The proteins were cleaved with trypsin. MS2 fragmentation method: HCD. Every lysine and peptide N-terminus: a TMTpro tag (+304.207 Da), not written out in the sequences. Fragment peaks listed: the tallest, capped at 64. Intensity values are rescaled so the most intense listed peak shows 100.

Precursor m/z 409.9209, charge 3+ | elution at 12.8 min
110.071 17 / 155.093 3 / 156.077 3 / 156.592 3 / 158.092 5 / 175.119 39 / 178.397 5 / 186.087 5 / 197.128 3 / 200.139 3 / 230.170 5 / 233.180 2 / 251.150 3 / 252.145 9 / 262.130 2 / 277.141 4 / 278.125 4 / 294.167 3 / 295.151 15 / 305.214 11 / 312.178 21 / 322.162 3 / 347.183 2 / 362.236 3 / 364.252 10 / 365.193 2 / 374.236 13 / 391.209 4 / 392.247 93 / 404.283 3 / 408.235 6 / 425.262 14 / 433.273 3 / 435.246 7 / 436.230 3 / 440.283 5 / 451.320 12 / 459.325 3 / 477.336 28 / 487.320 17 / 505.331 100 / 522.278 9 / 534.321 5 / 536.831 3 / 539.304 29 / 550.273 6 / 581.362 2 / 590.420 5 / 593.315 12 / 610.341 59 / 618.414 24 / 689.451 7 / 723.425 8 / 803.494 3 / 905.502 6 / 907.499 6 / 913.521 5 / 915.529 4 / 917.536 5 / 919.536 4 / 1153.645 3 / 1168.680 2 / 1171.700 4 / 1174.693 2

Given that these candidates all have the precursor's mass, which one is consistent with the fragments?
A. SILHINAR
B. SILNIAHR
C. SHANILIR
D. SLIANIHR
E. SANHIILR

Option D. Matched b and y ions: 6 for A, 8 for B, 2 for C, 12 for D and 2 for E.

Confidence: firm
Fragment assignments:
175.119 y1 +R
312.178 y2 +H
156.592 y2^2
425.262 y3 +I
539.304 y4 +N
610.341 y5 +A
723.425 y6 +I
392.247 b1 +S
505.331 b2 +L
618.414 b3 +I
689.451 b4 +A
803.494 b5 +N
158.092 y1-17
294.167 y2-18
295.151 y2-17
408.235 y3-17
522.278 y4-17
593.315 y5-17
487.320 b2-18
364.252 a1
477.336 a2
590.420 a3
186.087 int. AN
251.150 int. IH
365.193 int. NIH
436.230 int. ANIH
110.071 H immonium
305.214 tag ion